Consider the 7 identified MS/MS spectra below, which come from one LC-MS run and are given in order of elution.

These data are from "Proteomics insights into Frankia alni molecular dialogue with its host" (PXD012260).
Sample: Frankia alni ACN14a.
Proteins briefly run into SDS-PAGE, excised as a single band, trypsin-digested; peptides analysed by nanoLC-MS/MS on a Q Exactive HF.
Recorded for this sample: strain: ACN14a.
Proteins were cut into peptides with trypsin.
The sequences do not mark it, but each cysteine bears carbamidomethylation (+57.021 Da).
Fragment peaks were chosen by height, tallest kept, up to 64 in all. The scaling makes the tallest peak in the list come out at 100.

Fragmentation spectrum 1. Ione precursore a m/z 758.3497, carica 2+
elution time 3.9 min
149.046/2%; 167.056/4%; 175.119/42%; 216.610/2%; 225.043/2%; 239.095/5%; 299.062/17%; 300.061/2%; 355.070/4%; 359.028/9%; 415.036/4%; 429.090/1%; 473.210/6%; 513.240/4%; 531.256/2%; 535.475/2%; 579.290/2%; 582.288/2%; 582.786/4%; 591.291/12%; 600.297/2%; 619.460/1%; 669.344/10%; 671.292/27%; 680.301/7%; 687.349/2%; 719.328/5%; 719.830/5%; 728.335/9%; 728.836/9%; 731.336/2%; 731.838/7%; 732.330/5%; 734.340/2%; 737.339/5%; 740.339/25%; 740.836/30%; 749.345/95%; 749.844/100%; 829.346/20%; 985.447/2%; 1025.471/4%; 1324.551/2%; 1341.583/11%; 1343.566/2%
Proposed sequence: SGGDRPGSDRPGSDR
Assignment confidence: 90%
Precursor error: +1.7 ppm
Share of listed intensity explained: 66%
Protein's organism: Frankia alni
Order not shown by the fragments: S1-D4, P6-D9, P11-D14
Annotated peaks:
149.046/2% ?; 167.056/4% ?; 175.119/42% y1; 216.610/2% ?; 225.043/2% ?; 239.095/5% ?; 299.062/17% ?; 300.061/2% ?; 355.070/4% ?; 359.028/9% ?; 415.036/4% ?; 429.090/1% ?; 473.210/6% b5; 513.240/4% y5-H2O; 531.256/2% y5; 535.475/2% ?; 579.290/2% ?; 582.288/2% ?; 582.786/4% ?; 591.291/12% y11-H2O^2; 600.297/2% y11^2; 619.460/1% ?; 669.344/10% y6-H2O; 671.292/27% b14^2; 680.301/7% ?; 687.349/2% y6; 719.328/5% ?; 719.830/5% ?; 728.335/9% ?; 728.836/9% ?; 731.336/2% ?; 731.838/7% ?; 732.330/5% ?; 734.340/2% ?; 737.339/5% ?; 740.339/25% ?; 740.836/30% ?; 749.345/95% parent-H2O^2; 749.844/100% parent-NH3^2; 829.346/20% b9; 985.447/2% b10; 1025.471/4% y10-H2O; 1324.551/2% b14-NH3; 1341.583/11% b14; 1343.566/2% ?

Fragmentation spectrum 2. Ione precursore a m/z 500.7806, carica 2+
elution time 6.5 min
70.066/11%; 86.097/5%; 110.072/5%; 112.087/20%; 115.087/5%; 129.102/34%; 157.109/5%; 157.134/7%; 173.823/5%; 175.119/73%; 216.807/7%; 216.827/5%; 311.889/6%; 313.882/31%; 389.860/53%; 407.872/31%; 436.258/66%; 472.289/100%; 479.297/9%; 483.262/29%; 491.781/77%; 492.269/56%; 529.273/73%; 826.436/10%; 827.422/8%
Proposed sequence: EKRDPISR
Assignment confidence: 85%
Alternative assignments: another sequence or form, probability 15%
Precursor error: +0.5 ppm
Share of listed intensity explained: 68%
Protein's organism: Frankia alni
Order not shown by the fragments: K2-D4, P5-S7
Annotated peaks:
70.066/11% imm(P); 86.097/5% imm(L/I); 110.072/5% ?; 112.087/20% imm(R-NH3); 115.087/5% ?; 129.102/34% ?; 157.109/5% y1-H2O; 157.134/7% ?; 173.823/5% ?; 175.119/73% y1; 216.807/7% ?; 216.827/5% ?; 311.889/6% ?; 313.882/31% ?; 389.860/53% ?; 407.872/31% ?; 436.258/66% y7^2; 472.289/100% y4; 479.297/9% ?; 483.262/29% ?; 491.781/77% parent-H2O^2; 492.269/56% parent-NH3^2; 529.273/73% b4; 826.436/10% b7; 827.422/8% ?

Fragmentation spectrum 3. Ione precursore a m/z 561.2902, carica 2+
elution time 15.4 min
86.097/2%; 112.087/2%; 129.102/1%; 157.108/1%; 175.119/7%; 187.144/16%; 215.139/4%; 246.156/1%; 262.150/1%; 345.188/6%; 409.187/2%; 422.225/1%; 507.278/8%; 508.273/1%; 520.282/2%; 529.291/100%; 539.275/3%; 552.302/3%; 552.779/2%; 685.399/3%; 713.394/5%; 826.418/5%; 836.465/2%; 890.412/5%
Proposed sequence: TLGGIRDM[+15.9949]SR
Assignment confidence: 90%
Precursor error: -0.0 ppm
Share of listed intensity explained: 85%
Protein's organism: Frankia alni
Order not shown by the fragments: T1-L2, G3-D7
Annotated peaks:
86.097/2% imm(L/I); 112.087/2% imm(R-NH3); 129.102/1% ?; 157.108/1% y1-H2O; 175.119/7% y1; 187.144/16% a2; 215.139/4% b2; 246.156/1% ?; 262.150/1% y2; 345.188/6% y3-CH4SO; 409.187/2% y3; 422.225/1% ?; 507.278/8% ?; 508.273/1% ?; 520.282/2% ?; 529.291/100% parent-CH4SO^2; 539.275/3% ?; 552.302/3% ?; 552.779/2% parent-NH3^2; 685.399/3% a7; 713.394/5% b7; 826.418/5% ?; 836.465/2% ?; 890.412/5% y8-NH3

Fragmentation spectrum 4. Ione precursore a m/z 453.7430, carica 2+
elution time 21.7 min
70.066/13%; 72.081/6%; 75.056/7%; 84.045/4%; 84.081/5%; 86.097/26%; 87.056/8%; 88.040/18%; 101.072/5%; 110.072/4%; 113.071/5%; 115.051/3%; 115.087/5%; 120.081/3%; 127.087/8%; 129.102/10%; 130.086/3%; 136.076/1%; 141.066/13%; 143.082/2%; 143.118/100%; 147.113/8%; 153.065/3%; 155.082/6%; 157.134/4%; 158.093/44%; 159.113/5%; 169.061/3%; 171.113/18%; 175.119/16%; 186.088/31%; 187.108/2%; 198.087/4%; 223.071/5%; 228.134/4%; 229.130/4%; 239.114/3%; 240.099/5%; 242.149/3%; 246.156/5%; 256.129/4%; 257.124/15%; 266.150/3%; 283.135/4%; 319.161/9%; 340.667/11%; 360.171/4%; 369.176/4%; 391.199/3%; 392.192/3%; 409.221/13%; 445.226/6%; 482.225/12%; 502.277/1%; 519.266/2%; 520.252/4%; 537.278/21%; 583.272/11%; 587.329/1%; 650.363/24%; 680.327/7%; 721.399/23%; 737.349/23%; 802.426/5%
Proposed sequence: NAALQYAR
Assignment confidence: 99%
Precursor error: -0.5 ppm
Share of listed intensity explained: 44%
Protein's organism: Frankia alni
Order not shown by the fragments: N1-A2
Annotated peaks:
70.066/13% ?; 72.081/6% ?; 75.056/7% ?; 84.045/4% imm(Q-NH3); 84.081/5% ?; 86.097/26% imm(L/I); 87.056/8% a1; 88.040/18% ?; 101.072/5% imm(Q); 110.072/4% ?; 113.071/5% ?; 115.051/3% ?; 115.087/5% internal AA-CO; 120.081/3% ?; 127.087/8% ?; 129.102/10% ?; 130.086/3% ?; 136.076/1% imm(Y); 141.066/13% ?; 143.082/2% internal AA; 143.118/100% ?; 147.113/8% ?; 153.065/3% ?; 155.082/6% ?; 157.134/4% ?; 158.093/44% a2; 159.113/5% ?; 169.061/3% b2-NH3; 171.113/18% ?; 175.119/16% y1; 186.088/31% b2; 187.108/2% ?; 198.087/4% ?; 223.071/5% ?; 228.134/4% ?; 229.130/4% a3; 239.114/3% b3-H2O; 240.099/5% b3-NH3; 242.149/3% internal LQ; 246.156/5% y2; 256.129/4% ?; 257.124/15% b3; 266.150/3% ?; 283.135/4% ?; 319.161/9% ?; 340.667/11% ?; 360.171/4% ?; 369.176/4% ?; 391.199/3% ?; 392.192/3% y3-NH3; 409.221/13% y3; 445.226/6% parent-NH3^2; 482.225/12% ?; 502.277/1% ?; 519.266/2% y4-H2O; 520.252/4% y4-NH3; 537.278/21% y4; 583.272/11% ?; 587.329/1% ?; 650.363/24% y5; 680.327/7% ?; 721.399/23% y6; 737.349/23% ?; 802.426/5% ?
Further peaks fit a co-eluting peptide: GIGPTYGDK/2 at m/z 454.23, with 147.113 y1; 171.113 b2; 228.134 b3; 319.161 y3; 482.225 y4; 583.272 y5; 680.327 y6; 737.349 y7

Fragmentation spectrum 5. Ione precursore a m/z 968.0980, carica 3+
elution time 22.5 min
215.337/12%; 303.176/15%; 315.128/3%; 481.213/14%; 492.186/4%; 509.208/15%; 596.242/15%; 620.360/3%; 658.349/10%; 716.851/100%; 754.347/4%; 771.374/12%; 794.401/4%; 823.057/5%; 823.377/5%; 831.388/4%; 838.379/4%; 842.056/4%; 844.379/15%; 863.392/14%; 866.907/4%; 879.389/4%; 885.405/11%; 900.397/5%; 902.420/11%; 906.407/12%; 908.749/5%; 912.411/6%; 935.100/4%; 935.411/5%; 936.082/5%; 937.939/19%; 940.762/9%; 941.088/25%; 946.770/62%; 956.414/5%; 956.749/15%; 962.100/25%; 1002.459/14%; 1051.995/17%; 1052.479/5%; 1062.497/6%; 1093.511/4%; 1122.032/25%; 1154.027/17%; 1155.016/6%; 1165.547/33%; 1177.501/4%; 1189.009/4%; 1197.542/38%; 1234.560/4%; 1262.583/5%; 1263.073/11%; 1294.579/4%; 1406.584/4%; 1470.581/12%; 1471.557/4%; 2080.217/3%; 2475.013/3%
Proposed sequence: NAEGHSGM[+15.9949]VEAAAGGDVRDQYPGGQEQR
Assignment confidence: 99%
Precursor error: +0.9 ppm
Share of listed intensity explained: 59%
Protein's organism: Frankia alni
Order not shown by the fragments: N1-A2, G4-H5, G7-M8, G14-D16, V17-R18, Q20-Y21, P22-E26, Q27-R28
Annotated peaks:
215.337/12% ?; 303.176/15% y2; 315.128/3% b3; 481.213/14% a5; 492.186/4% b5-NH3; 509.208/15% b5; 596.242/15% b6; 620.360/3% ?; 658.349/10% ?; 716.851/100% y12^2; 754.347/4% y7-NH3; 771.374/12% y7; 794.401/4% ?; 823.057/5% ?; 823.377/5% ?; 831.388/4% y15^2; 838.379/4% ?; 842.056/4% ?; 844.379/15% ?; 863.392/14% b18^2; 866.907/4% y16^2; 879.389/4% ?; 885.405/11% ?; 900.397/5% ?; 902.420/11% y17^2; 906.407/12% y26^3; 908.749/5% ?; 912.411/6% ?; 935.100/4% ?; 935.411/5% ?; 936.082/5% ?; 937.939/19% y18^2; 940.762/9% ?; 941.088/25% ?; 946.770/62% ?; 956.414/5% ?; 956.749/15% ?; 962.100/25% parent-H2O^3; 1002.459/14% y19^2; 1051.995/17% y20^2; 1052.479/5% ?; 1062.497/6% y9; 1093.511/4% ?; 1122.032/25% ?; 1154.027/17% y22^2; 1155.016/6% ?; 1165.547/33% y23-CH4SO^2; 1177.501/4% ?; 1189.009/4% ?; 1197.542/38% y23^2; 1234.560/4% ?; 1262.583/5% y25-CH4SO^2; 1263.073/11% ?; 1294.579/4% y25^2; 1406.584/4% b16-CH4SO; 1470.581/12% b16; 1471.557/4% ?; 2080.217/3% ?; 2475.013/3% ?

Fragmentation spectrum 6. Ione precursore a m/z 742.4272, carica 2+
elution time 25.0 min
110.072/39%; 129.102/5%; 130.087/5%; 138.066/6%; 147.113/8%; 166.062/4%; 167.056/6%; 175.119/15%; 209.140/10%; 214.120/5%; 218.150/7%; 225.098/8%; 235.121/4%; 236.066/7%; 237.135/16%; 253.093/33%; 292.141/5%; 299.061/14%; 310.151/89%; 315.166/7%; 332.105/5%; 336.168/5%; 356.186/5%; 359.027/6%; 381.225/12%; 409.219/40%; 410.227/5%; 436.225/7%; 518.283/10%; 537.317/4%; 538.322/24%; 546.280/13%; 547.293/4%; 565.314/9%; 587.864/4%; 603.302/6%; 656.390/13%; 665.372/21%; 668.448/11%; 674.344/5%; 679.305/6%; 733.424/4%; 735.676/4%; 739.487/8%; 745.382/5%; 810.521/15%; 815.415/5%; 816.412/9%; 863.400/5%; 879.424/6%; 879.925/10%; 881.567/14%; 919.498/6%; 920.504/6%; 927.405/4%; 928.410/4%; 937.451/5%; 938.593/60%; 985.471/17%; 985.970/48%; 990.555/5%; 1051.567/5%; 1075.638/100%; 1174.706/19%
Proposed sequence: TAHVHGAAAPLVLAR
Assignment confidence: 99%
Precursor error: -1.4 ppm
Share of listed intensity explained: 63%
Protein's organism: Frankia alni
Order not shown by the fragments: T1-A2, P10-A14
Annotated peaks:
110.072/39% imm(H); 129.102/5% ?; 130.087/5% ?; 138.066/6% ?; 147.113/8% ?; 166.062/4% ?; 167.056/6% ?; 175.119/15% y1; 209.140/10% internal HV-CO; 214.120/5% internal AAA; 218.150/7% ?; 225.098/8% ?; 235.121/4% ?; 236.066/7% ?; 237.135/16% internal HV; 253.093/33% ?; 292.141/5% b3-H2O; 299.061/14% ?; 310.151/89% b3; 315.166/7% ?; 332.105/5% ?; 336.168/5% ?; 356.186/5% ?; 359.027/6% ?; 381.225/12% a4; 409.219/40% b4; 410.227/5% ?; 436.225/7% ?; 518.283/10% a5; 537.317/4% ?; 538.322/24% y11^2; 546.280/13% b5; 547.293/4% ?; 565.314/9% ?; 587.864/4% y12^2; 603.302/6% b6; 656.390/13% y13^2; 665.372/21% ?; 668.448/11% y6; 674.344/5% b7; 679.305/6% ?; 733.424/4% parent-H2O^2; 735.676/4% ?; 739.487/8% y7; 745.382/5% b8; 810.521/15% y8; 815.415/5% ?; 816.412/9% b9; 863.400/5% ?; 879.424/6% ?; 879.925/10% ?; 881.567/14% y9; 919.498/6% ?; 920.504/6% ?; 927.405/4% ?; 928.410/4% ?; 937.451/5% ?; 938.593/60% y10; 985.471/17% ?; 985.970/48% ?; 990.555/5% ?; 1051.567/5% ?; 1075.638/100% y11; 1174.706/19% y12

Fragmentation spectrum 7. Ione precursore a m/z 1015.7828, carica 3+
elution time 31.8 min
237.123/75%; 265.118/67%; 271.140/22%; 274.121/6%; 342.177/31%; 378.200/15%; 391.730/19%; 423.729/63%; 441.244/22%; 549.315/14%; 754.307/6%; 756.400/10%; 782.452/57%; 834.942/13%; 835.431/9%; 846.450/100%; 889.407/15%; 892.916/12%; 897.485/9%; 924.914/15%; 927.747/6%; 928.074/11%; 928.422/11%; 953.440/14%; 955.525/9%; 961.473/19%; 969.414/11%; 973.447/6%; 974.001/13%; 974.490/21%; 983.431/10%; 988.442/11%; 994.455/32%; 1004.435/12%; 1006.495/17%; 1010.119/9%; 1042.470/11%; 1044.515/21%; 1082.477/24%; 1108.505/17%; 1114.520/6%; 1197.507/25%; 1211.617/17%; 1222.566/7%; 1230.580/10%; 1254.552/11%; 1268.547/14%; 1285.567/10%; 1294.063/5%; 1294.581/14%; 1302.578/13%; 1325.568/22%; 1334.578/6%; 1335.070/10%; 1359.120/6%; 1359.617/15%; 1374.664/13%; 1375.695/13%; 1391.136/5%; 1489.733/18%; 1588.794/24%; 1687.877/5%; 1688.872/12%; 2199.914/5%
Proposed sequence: TYICSEKAEDAGPTNNWM[+15.9949]DPAEM[+15.9949]RVK
Assignment confidence: 99%
Precursor error: -1.6 ppm
Share of listed intensity explained: 68%
Protein's organism: Frankia alni
Order not shown by the fragments: T1-Y2, S5-E6, K7-A8, P13-N16, P20-E22, M23-K26
Annotated peaks:
237.123/75% a2; 265.118/67% b2; 271.140/22% ?; 274.121/6% internal IC; 342.177/31% ?; 378.200/15% b3; 391.730/19% y7-CH4SO^2; 423.729/63% y7^2; 441.244/22% ?; 549.315/14% y4; 754.307/6% b6; 756.400/10% ?; 782.452/57% y7-CH4SO; 834.942/13% ?; 835.431/9% ?; 846.450/100% y7; 889.407/15% y15^2; 892.916/12% y16-CH4SO^2; 897.485/9% ?; 924.914/15% y16^2; 927.747/6% y24^3; 928.074/11% y24^3 M+1; 928.422/11% ?; 953.440/14% b8; 955.525/9% ?; 961.473/19% y8; 969.414/11% b17^2; 973.447/6% y17-H2O^2; 974.001/13% ?; 974.490/21% ?; 983.431/10% ?; 988.442/11% ?; 994.455/32% parent-CH4SO^3; 1004.435/12% ?; 1006.495/17% ?; 1010.119/9% parent-NH3^3; 1042.470/11% ?; 1044.515/21% y9-CH4SO; 1082.477/24% b9; 1108.505/17% y9; 1114.520/6% ?; 1197.507/25% b10; 1211.617/17% ?; 1222.566/7% y22-CH4SO^2; 1230.580/10% ?; 1254.552/11% y22^2; 1268.547/14% b11; 1285.567/10% ?; 1294.063/5% ?; 1294.581/14% y10; 1302.578/13% y23-CH4SO^2; 1325.568/22% b12; 1334.578/6% y23^2; 1335.070/10% y23^2 M+1; 1359.120/6% y24-CH4SO^2; 1359.617/15% y24-CH4SO^2 M+1; 1374.664/13% ?; 1375.695/13% ?; 1391.136/5% y24^2; 1489.733/18% ?; 1588.794/24% ?; 1687.877/5% ?; 1688.872/12% ?; 2199.914/5% b19